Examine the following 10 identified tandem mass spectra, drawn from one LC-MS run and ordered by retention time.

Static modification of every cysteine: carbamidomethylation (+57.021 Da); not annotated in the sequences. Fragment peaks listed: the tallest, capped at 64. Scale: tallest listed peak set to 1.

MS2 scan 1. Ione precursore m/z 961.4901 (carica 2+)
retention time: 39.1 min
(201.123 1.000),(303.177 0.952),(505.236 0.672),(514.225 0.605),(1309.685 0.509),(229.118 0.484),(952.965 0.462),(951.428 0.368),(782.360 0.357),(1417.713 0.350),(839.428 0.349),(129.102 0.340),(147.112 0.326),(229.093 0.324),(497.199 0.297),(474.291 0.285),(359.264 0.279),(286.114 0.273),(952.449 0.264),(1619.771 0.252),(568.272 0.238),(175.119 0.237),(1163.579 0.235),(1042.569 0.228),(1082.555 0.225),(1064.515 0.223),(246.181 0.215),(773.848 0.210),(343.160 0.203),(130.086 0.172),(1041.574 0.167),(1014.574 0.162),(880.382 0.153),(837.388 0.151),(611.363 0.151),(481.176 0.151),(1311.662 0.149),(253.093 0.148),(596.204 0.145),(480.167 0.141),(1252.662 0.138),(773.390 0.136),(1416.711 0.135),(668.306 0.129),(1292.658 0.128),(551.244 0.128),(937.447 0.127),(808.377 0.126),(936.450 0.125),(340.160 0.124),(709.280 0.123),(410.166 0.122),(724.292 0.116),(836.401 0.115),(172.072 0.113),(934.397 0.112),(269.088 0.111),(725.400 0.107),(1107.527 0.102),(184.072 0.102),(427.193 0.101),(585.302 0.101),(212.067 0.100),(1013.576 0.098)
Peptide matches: {"DLNNGVGGLKDNNHDLVK": "high, 99%"}
Monoisotopic mass: 1920.9654 Da | Share of listed intensity explained: 48% | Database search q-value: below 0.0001 | Observed mass: 1920.966 Da
Assignments:
m/z 129.102: y1-H2O
m/z 130.086: y1-NH3
m/z 147.112: y1
m/z 172.072: int(NG)
m/z 201.123: a2
m/z 229.093: int(NN)
m/z 229.118: b2
m/z 246.181: y2
m/z 253.093: int(HD)
m/z 286.114: int(NNG)
m/z 343.160: b3
m/z 359.264: y3
m/z 474.291: y4
m/z 481.176: int(DNNH)
m/z 497.199: b5-NH3
m/z 514.225: b5
m/z 773.848: b15-NH3++
m/z 782.360: b15++
m/z 839.428: y7
m/z 936.450: y8-H2O
m/z 937.447: y8-H2O iso1
m/z 1082.555: y9
m/z 1252.662: y11
m/z 1292.658: y12-NH3
m/z 1309.685: y12
Probably mixed in: RAIQSSEAVVPYDSDAGR, 2+, precursor 960.97. Ions: y1 175.119, y3 303.177, y5 505.236, y8 880.382, b10 1041.574, b13 1416.711

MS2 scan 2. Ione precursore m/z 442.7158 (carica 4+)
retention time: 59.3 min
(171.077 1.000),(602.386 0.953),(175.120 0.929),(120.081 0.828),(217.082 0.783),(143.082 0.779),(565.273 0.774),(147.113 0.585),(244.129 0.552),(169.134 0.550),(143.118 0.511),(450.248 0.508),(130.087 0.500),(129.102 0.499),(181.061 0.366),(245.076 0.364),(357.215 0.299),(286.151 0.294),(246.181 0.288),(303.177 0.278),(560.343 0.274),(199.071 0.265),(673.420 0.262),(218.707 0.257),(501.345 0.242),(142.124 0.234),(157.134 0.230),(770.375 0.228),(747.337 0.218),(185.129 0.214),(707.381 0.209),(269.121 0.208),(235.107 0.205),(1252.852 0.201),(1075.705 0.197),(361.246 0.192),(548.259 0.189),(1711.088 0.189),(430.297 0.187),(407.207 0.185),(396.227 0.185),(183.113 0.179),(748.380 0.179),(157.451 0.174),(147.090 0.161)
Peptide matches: {"DESGTHHLNVLDFQR": "fairly high, 90%"}
Monoisotopic mass: 1766.8336 Da | Share of listed intensity explained: 28% | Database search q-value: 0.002 | Taxon: Proteus mirabilis | Observed mass: 1766.834 Da
Assignments:
m/z 120.081: F immonium
m/z 175.120: y1
m/z 217.082: a2
m/z 245.076: b2
m/z 286.151: y2-NH3
m/z 303.177: y2
m/z 450.248: y3
m/z 565.273: y4

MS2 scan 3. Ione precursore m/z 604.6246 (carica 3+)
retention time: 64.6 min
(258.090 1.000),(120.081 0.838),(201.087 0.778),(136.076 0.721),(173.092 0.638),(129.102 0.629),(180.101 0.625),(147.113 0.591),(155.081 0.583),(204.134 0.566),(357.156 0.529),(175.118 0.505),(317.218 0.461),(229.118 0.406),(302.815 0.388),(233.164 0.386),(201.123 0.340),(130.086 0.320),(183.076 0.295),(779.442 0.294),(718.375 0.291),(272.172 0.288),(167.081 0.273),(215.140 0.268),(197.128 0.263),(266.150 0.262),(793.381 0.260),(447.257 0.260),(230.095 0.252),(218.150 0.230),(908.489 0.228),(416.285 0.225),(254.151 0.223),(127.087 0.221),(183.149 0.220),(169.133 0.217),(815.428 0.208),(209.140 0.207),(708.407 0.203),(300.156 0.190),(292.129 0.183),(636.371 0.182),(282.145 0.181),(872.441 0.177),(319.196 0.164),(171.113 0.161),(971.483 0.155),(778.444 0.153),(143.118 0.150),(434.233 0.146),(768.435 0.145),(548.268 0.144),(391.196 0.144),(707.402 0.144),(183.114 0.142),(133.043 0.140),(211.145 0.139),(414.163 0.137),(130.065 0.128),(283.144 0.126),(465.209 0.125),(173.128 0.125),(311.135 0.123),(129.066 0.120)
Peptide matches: {"AGVPCVPGSDGPLGNDTAK": "fairly high, 90%"}
Monoisotopic mass: 1810.8520 Da | Share of listed intensity explained: 17% | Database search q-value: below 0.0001 | Taxon: Proteus mirabilis | Observed mass: 1810.852 Da
Assignments:
m/z 129.066: b2
m/z 129.102: y1-H2O
m/z 130.086: y1-NH3
m/z 133.043: C(cam) immonium
m/z 147.113: y1
m/z 201.123: y2-NH3
m/z 218.150: y2
m/z 319.196: y3
m/z 548.268: y5
m/z 718.375: y7
m/z 815.428: y8
m/z 872.441: y9
Probably mixed in: EAVEAAGYVLGK, 2+, precursor 603.82. Ions: b2 201.087, y2 204.134, b3 300.156, y3 317.218, y4 416.285, y6 636.371, y8 778.444

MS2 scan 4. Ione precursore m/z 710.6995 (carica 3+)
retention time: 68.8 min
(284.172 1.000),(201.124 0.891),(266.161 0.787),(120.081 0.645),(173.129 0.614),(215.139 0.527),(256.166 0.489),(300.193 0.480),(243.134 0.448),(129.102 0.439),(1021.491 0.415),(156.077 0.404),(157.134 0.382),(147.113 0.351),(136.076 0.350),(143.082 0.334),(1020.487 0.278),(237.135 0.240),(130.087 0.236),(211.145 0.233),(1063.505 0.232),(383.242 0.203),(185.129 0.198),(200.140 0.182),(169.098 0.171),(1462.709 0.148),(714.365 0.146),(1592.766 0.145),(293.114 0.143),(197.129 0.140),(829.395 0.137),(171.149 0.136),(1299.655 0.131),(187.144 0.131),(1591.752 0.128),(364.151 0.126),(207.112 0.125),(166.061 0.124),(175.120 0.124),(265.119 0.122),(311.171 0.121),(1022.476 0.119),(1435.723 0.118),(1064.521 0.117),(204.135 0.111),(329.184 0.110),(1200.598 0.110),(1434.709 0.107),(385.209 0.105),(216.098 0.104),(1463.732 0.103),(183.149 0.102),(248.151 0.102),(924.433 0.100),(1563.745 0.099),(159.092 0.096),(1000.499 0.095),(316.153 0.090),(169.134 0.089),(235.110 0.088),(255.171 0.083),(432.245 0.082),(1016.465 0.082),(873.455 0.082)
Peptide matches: {"AAIEYAIDNDRDSVTLVHK": "fairly high, 90%"}
Monoisotopic mass: 2129.0753 Da | Share of listed intensity explained: 30% | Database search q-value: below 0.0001 | Taxon: Proteus mirabilis | Observed mass: 2129.077 Da
Assignments:
m/z 129.102: y1-H2O
m/z 130.087: y1-NH3
m/z 136.076: Y immonium
m/z 143.082: b2
m/z 147.113: y1
m/z 256.166: b3
m/z 266.161: y2-H2O
m/z 284.172: y2
m/z 364.151: int(EYA)
m/z 383.242: y3
m/z 385.209: b4

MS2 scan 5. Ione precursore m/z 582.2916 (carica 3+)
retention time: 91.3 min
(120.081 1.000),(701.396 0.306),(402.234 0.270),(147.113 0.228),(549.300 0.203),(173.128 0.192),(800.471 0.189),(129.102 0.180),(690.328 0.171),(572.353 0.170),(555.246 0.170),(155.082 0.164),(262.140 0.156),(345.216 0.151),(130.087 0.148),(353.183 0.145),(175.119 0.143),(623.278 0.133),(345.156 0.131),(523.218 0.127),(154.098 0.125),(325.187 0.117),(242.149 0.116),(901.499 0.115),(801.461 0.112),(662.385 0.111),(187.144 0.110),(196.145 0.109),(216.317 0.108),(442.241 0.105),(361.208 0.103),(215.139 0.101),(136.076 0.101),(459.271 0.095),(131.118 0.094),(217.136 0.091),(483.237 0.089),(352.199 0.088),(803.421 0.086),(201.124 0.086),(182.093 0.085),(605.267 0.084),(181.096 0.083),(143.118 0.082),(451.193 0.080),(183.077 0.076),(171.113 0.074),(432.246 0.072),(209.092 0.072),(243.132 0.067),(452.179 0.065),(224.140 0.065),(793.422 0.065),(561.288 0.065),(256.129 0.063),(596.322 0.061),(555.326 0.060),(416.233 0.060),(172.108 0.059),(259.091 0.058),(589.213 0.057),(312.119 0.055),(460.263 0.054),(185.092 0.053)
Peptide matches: {"QPENATVTTLEEAVDK": "fairly high, 90%"}
Monoisotopic mass: 1743.8527 Da | Share of listed intensity explained: 21% | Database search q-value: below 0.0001 | Taxon: Proteus mirabilis | Observed mass: 1743.853 Da
Assignments:
m/z 129.102: y1-H2O
m/z 130.087: y1-NH3
m/z 147.113: y1
m/z 209.092: b2-NH3
m/z 262.140: y2
m/z 361.208: y3
m/z 432.246: y4
m/z 451.193: b4-H2O
m/z 452.179: b4-NH3
m/z 523.218: b5-NH3
m/z 561.288: y5
m/z 623.278: b6-H2O
m/z 690.328: y6
m/z 803.421: y7

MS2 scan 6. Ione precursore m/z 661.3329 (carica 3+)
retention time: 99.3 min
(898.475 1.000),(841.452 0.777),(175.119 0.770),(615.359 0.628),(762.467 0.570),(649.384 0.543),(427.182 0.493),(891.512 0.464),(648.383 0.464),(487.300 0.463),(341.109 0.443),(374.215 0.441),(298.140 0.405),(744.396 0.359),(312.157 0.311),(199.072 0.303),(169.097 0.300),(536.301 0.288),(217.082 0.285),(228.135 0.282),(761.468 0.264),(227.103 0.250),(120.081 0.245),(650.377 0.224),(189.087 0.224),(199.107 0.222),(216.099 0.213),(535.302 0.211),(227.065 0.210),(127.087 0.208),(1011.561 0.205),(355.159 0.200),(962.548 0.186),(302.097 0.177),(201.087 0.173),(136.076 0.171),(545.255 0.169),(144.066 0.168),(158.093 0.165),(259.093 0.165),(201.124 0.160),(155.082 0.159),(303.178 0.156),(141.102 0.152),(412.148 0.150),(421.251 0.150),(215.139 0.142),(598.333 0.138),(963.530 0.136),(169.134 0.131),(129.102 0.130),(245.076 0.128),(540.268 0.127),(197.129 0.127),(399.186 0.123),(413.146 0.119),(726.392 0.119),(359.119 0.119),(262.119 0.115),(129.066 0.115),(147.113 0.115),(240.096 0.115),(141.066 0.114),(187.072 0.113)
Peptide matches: {"DTINTPAEELGPEQLAQR": "high, 99%"}
Monoisotopic mass: 1980.9752 Da | Share of listed intensity explained: 61% | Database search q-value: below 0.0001 | Taxon: Proteus mirabilis | Observed mass: 1980.977 Da
Assignments:
m/z 127.087: int(GP-CO)
m/z 141.102: int(PA-CO)
m/z 155.082: int(GP)
m/z 158.093: y1-NH3
m/z 169.097: int(PA)
m/z 175.119: y1
m/z 189.087: a2
m/z 197.129: int(TI-H2O)
m/z 199.072: b2-H2O
m/z 199.107: int(TP)
m/z 201.087: int(AE)
m/z 215.139: int(TI)
m/z 216.099: int(NT)
m/z 217.082: b2
m/z 227.103: int(PE)
m/z 228.135: int(IN)
m/z 259.093: int(EE)
m/z 298.140: int(PAE)
m/z 303.178: y2
m/z 312.157: b3-H2O
m/z 355.159: int(PEQ)
m/z 374.215: y3
m/z 399.186: int(TPAE)
m/z 427.182: b4-NH3
m/z 487.300: y4
m/z 540.268: int(PAEEL)
m/z 545.255: b5
m/z 598.333: y5-NH3
m/z 615.359: y5
m/z 726.392: y6-H2O
m/z 744.396: y6
m/z 841.452: y7
m/z 898.475: y8
m/z 1011.561: y9

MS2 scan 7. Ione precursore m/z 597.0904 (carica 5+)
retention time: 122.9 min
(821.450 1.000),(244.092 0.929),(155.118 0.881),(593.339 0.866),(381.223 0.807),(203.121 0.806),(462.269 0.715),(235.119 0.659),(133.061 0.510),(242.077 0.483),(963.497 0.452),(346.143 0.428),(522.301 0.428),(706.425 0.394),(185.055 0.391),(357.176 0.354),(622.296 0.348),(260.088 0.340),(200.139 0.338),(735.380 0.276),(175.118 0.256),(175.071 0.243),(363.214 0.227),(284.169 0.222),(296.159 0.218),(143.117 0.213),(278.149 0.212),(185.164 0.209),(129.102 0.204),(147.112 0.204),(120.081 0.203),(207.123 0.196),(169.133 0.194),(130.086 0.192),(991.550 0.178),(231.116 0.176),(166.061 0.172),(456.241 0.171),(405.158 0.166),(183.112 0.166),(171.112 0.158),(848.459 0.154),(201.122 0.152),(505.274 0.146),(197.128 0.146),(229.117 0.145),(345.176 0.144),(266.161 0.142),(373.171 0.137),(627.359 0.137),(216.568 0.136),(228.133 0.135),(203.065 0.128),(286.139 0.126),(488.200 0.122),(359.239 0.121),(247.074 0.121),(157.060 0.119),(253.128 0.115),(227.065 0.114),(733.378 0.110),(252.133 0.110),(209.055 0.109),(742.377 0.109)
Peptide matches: {"DQIVPPTINLDNQDEHCHLDFVPHK": "fairly high, 90%"}
Monoisotopic mass: 2980.4138 Da | Share of listed intensity explained: 22% | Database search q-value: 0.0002 | Taxon: Proteus mirabilis | Observed mass: 2980.416 Da
Assignments:
m/z 120.081: F immonium
m/z 129.102: y1-H2O
m/z 130.086: y1-NH3
m/z 147.112: y1
m/z 227.065: b2-NH3
m/z 244.092: b2
m/z 266.161: y2-H2O
m/z 284.169: y2
m/z 357.176: b3
m/z 363.214: y3-H2O
m/z 381.223: y3
m/z 456.241: b4
m/z 627.359: y5
m/z 733.378: b7-H2O
m/z 742.377: y6
Probably mixed in: DSGLDIAYALR, 2+, precursor 597.31. Ions: y1 175.118, b2 203.065, b3 260.088, y3 359.239, b4 373.171, b5 488.200, y4 522.301, y5 593.339, y6 706.425, y7 821.450, y9 991.550

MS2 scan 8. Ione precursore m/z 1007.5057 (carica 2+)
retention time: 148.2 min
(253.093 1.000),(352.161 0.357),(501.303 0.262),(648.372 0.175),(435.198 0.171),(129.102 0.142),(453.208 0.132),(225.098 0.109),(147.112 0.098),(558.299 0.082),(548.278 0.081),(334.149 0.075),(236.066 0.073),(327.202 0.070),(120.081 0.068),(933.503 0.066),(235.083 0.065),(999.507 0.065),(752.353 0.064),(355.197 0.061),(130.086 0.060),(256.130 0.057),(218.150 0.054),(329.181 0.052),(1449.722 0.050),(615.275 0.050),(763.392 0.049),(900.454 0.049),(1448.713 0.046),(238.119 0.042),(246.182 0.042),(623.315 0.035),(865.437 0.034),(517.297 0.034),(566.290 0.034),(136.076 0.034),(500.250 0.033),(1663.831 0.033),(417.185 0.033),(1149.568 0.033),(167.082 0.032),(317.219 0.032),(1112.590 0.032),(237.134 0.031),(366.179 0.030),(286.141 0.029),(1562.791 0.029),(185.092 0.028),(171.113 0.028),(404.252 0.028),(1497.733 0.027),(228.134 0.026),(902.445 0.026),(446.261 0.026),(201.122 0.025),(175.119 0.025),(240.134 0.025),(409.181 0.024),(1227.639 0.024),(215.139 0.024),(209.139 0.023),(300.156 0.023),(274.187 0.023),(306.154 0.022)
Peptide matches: {"DHVTLGELTDGLDFPSAVK": "high, 99%"}
Monoisotopic mass: 2013.0055 Da | Share of listed intensity explained: 79% | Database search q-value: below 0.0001 | Taxon: Proteus mirabilis | Observed mass: 2012.997 Da
Assignments:
m/z 120.081: F immonium
m/z 129.102: y1-H2O
m/z 130.086: y1-NH3
m/z 147.112: y1
m/z 167.082: int(PS-H2O)
m/z 171.113: int(LG)
m/z 185.092: int(PS)
m/z 201.122: int(VT)
m/z 209.139: int(HV-CO)
m/z 215.139: int(TL)
m/z 225.098: a2
m/z 235.083: b2-H2O
m/z 237.134: int(HV)
m/z 238.119: int(PSA-H2O)
m/z 246.182: y2
m/z 253.093: b2
m/z 256.130: int(PSA)
m/z 286.141: int(DGL)
m/z 300.156: int(LGE)
m/z 317.219: y3
m/z 334.149: b3-H2O
m/z 352.161: b3
m/z 355.197: int(PSAV)
m/z 404.252: y4
m/z 435.198: b4-H2O
m/z 453.208: b4
m/z 501.303: y5
m/z 548.278: b5-H2O
m/z 566.290: b5
m/z 623.315: b6
m/z 648.372: y6
m/z 752.353: b7
m/z 763.392: y7
m/z 865.437: b8
m/z 933.503: y9
m/z 1149.568: y11
m/z 1448.713: y14
m/z 1449.722: y14 iso1
Probably mixed in: DRVEDATLVLNVGDAVEAK, 2+, precursor 1007.53. Ions: y2 218.150, y4 446.261, y5 517.297, b5 615.275, b9 999.507, b10 1112.590

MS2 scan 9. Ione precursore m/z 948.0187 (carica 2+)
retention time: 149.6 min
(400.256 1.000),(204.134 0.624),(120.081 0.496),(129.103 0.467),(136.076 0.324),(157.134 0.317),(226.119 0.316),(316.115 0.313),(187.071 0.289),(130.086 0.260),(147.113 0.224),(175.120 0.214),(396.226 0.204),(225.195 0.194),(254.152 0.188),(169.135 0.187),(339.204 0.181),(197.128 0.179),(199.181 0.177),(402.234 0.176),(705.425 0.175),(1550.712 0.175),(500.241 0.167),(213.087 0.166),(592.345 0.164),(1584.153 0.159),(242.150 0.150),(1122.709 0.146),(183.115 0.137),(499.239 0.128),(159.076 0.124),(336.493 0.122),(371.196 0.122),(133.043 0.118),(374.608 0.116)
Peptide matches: {"AIGEELCPQLGITIPVGK": "fairly high, 90%"}
Monoisotopic mass: 1894.0234 Da | Share of listed intensity explained: 53% | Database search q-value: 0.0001 | Taxon: Proteus mirabilis | Observed mass: 1894.023 Da
Assignments:
m/z 129.103: y1-H2O
m/z 130.086: y1-NH3
m/z 133.043: C(cam) immonium
m/z 147.113: y1
m/z 157.134: a2
m/z 204.134: y2
m/z 242.150: b3
m/z 254.152: int(PVG)
m/z 316.115: int(GEE)
m/z 339.204: int(PQL)
m/z 371.196: b4
m/z 396.226: int(PQLG)
m/z 400.256: y4
m/z 500.241: b5
m/z 1122.709: y11

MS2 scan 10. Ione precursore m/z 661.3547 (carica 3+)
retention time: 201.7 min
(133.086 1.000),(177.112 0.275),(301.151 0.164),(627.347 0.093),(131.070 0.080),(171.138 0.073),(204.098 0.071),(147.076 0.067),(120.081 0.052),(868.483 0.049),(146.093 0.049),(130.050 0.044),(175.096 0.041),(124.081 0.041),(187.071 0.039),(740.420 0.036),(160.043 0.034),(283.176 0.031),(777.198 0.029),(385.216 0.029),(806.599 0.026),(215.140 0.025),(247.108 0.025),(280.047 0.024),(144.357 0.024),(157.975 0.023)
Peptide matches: {"RVEIEIQGTTEVVVQPGQ": "fairly high, 90%"}
Monoisotopic mass: 1981.0480 Da | Share of listed intensity explained: 26% | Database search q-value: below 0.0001 | Taxon: Proteus mirabilis | Observed mass: 1981.042 Da
Assignments:
m/z 120.081: b2-NH3++
m/z 130.050: y1-NH3
m/z 147.076: y1
m/z 187.071: y2-NH3
m/z 204.098: y2
m/z 301.151: y3
m/z 385.216: b3
m/z 627.347: b5
m/z 740.420: b6
m/z 868.483: b7

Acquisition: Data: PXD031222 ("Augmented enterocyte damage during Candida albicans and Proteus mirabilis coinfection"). The study's record names Candida albicans and Proteus mirabilis HI4320. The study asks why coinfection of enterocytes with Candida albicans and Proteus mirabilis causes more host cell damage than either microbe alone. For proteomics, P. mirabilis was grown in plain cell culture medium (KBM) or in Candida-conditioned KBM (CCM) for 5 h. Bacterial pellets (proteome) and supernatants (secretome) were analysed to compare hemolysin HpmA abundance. Recorded for this sample: strain: HI4320; medium: KBM cell culture medium; treatment: none (unconditioned medium); time: 5 h. Proteins were subjected to digestion with trypsin. Which instrument? Q Exactive HF.